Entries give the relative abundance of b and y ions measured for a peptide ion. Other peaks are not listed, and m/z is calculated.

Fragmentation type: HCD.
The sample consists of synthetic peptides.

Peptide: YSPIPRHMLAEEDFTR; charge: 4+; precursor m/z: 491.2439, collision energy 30
mz 175.119 abund 23 = y1
mz 212.121 abund 4 = y3++
mz 251.103 abund 31 = b2
mz 276.167 abund 38 = y2
mz 423.235 abund 71 = y3
mz 426.230 abund 3 = b7++
mz 490.738 abund 12 = y8++
mz 491.750 abund 33 = b8++
mz 538.262 abund 57 = y4
mz 548.292 abund 5 = b9++
mz 571.291 abund 4 = y14+++
mz 583.811 abund 6 = b10++
mz 600.302 abund 4 = y15+++
mz 648.332 abund 13 = b11++
mz 667.305 abund 42 = y5
mz 751.364 abund 100 = y12++
mz 770.367 abund 5 = b13++
mz 796.347 abund 15 = y6
mz 807.906 abund 5 = y13++
mz 851.452 abund 5 = b7
mz 867.384 abund 18 = y7

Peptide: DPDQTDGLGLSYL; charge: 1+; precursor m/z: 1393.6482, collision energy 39
mz 132.102 abund 1 = y1
mz 213.087 abund 100 = b2
mz 295.165 abund 6 = y2
mz 328.114 abund 69 = b3
mz 456.173 abund 24 = b4
mz 557.220 abund 25 = b5
mz 672.247 abund 5 = b6
mz 729.269 abund 11 = b7
mz 842.353 abund 2 = b8
mz 899.374 abund 2 = b9

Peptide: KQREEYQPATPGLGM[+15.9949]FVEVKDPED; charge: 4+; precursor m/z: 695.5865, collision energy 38
mz 134.045 abund 33 = y1
mz 263.087 abund 7 = y2
mz 360.140 abund 100 = y3
mz 417.709 abund 8 = b6++
mz 462.565 abund 9 = b12+++
mz 475.167 abund 33 = y4
mz 481.738 abund 29 = b7++
mz 519.267 abund 14 = b14+++
mz 530.265 abund 7 = b8++
mz 565.783 abund 28 = b9++
mz 603.262 abund 42 = y5
mz 616.307 abund 62 = b10++
mz 617.302 abund 10 = b16+++
mz 664.833 abund 8 = b11++
mz 671.347 abund 21 = b5
mz 693.339 abund 66 = b18+++
mz 693.344 abund 66 = b12++
mz 702.330 abund 31 = y6
mz 749.886 abund 14 = b13++
mz 778.397 abund 63 = b14++
mz 831.373 abund 34 = y7
mz 834.410 abund 17 = b6
mz 851.914 abund 17 = b15++
mz 930.441 abund 11 = y8
mz 962.469 abund 58 = b7
mz 1077.510 abund 8 = y9
mz 1130.559 abund 11 = b9
mz 1231.607 abund 20 = b10

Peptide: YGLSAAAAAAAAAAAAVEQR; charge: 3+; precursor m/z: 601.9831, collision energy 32
mz 175.119 abund 6 = y1
mz 221.092 abund 6 = b2
mz 303.178 abund 15 = y2
mz 334.176 abund 3 = b3
mz 337.185 abund 1 = y6++
mz 421.208 abund 2 = b4
mz 432.220 abund 13 = y3
mz 492.245 abund 1 = b5
mz 531.289 abund 34 = y4
mz 563.282 abund 3 = b6
mz 602.326 abund 100 = y5
mz 634.320 abund 4 = b7
mz 673.363 abund 47 = y6
mz 705.357 abund 8 = b8
mz 744.400 abund 37 = y7
mz 776.394 abund 14 = b9
mz 815.437 abund 26 = y8
mz 847.431 abund 15 = b10
mz 886.474 abund 17 = y9
mz 918.468 abund 15 = b11
mz 957.511 abund 9 = y10
mz 989.505 abund 9 = b12
mz 1028.548 abund 3 = y11
mz 1060.542 abund 3 = b13
mz 1099.585 abund 2 = y12
mz 1470.766 abund 1 = y17

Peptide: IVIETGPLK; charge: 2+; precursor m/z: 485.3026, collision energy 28
mz 147.113 abund 3 = y1
mz 213.160 abund 53 = b2
mz 260.197 abund 1 = y2
mz 326.244 abund 2 = b3
mz 357.250 abund 5 = y3
mz 379.226 abund 7 = y7++
mz 414.271 abund 8 = y4
mz 428.761 abund 2 = y8++
mz 455.286 abund 1 = b4
mz 515.319 abund 21 = y5
mz 556.334 abund 1 = b5
mz 613.356 abund 1 = b6
mz 644.361 abund 22 = y6
mz 710.408 abund 1 = b7
mz 757.445 abund 100 = y7
mz 823.492 abund 1 = b8
mz 856.514 abund 16 = y8

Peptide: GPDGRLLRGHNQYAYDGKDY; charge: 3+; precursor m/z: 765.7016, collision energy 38
mz 155.081 abund 18 = b2
mz 182.081 abund 26 = y1
mz 270.108 abund 10 = b3
mz 297.108 abund 19 = y2
mz 327.130 abund 4 = b4
mz 416.180 abund 13 = y7++
mz 433.254 abund 4 = b8++
mz 461.764 abund 6 = b9++
mz 482.225 abund 8 = y4
mz 483.231 abund 12 = b5
mz 530.294 abund 13 = b10++
mz 587.315 abund 52 = b11++
mz 596.315 abund 7 = b6
mz 597.251 abund 4 = y5
mz 651.345 abund 43 = b12++
mz 709.399 abund 6 = b7
mz 732.876 abund 38 = b13++
mz 768.395 abund 45 = b14++
mz 849.927 abund 20 = b15++
mz 865.500 abund 7 = b8
mz 907.440 abund 100 = b16++
mz 935.951 abund 33 = b17++
mz 999.998 abund 6 = b18++

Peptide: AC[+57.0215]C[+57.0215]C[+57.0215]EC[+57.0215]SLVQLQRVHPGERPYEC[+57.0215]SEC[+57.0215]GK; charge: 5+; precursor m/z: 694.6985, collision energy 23
mz 147.113 abund 3 = y1
mz 204.134 abund 3 = y2
mz 232.075 abund 100 = b2
mz 364.165 abund 3 = y3
mz 392.106 abund 15 = b3
mz 523.554 abund 45 = y13+++
mz 634.613 abund 14 = b15+++
mz 696.983 abund 14 = y17+++
mz 734.677 abund 21 = y18+++
mz 777.364 abund 73 = y19+++
mz 784.827 abund 38 = y13++
mz 848.081 abund 14 = y21+++
mz 877.092 abund 18 = y22+++
mz 928.242 abund 6 = b7
mz 930.435 abund 17 = y23+++
mz 951.416 abund 13 = b15++
mz 973.450 abund 15 = y24+++

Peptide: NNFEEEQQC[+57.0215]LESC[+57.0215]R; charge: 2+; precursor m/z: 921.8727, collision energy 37
mz 175.119 abund 27 = y1
mz 229.093 abund 100 = b2
mz 335.150 abund 16 = y2
mz 376.162 abund 47 = b3
mz 422.182 abund 80 = y3
mz 505.204 abund 5 = b4
mz 551.224 abund 43 = y4
mz 664.308 abund 30 = y5
mz 824.339 abund 60 = y6
mz 952.398 abund 43 = y7
mz 1080.456 abund 51 = y8
mz 1209.499 abund 50 = y9
mz 1338.541 abund 50 = y10
mz 1467.584 abund 36 = y11
mz 1614.652 abund 12 = y12

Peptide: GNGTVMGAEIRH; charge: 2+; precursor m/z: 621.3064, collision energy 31
mz 156.077 abund 100 = y1
mz 172.072 abund 7 = b2
mz 229.093 abund 8 = b3
mz 312.178 abund 7 = y2
mz 330.141 abund 10 = b4
mz 407.205 abund 7 = y7++
mz 425.262 abund 14 = y3
mz 456.740 abund 6 = y8++
mz 507.263 abund 7 = y9++
mz 535.774 abund 8 = y10++
mz 554.305 abund 6 = y4
mz 625.342 abund 11 = y5
mz 682.363 abund 84 = y6
mz 813.404 abund 88 = y7
mz 912.472 abund 33 = y8
mz 1013.520 abund 9 = y9
mz 1086.536 abund 19 = b11

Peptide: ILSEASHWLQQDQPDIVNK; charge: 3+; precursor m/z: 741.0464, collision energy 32
mz 147.113 abund 39 = y1
mz 227.175 abund 48 = b2
mz 261.156 abund 63 = y2
mz 314.207 abund 7 = b3
mz 343.198 abund 18 = y6++
mz 360.224 abund 41 = y3
mz 473.308 abund 25 = y4
mz 685.388 abund 100 = y6
mz 738.378 abund 9 = b7
mz 742.381 abund 18 = y12++
mz 810.910 abund 9 = y13++
mz 813.446 abund 27 = y7
mz 889.945 abund 10 = y15++
mz 924.457 abund 25 = b8
mz 928.473 abund 25 = y8
mz 997.982 abund 32 = y17++
mz 1037.542 abund 18 = b9
mz 1054.524 abund 12 = y18++
mz 1056.532 abund 10 = y9
mz 1165.600 abund 13 = b10
mz 1184.591 abund 13 = y10
mz 1297.675 abund 13 = y11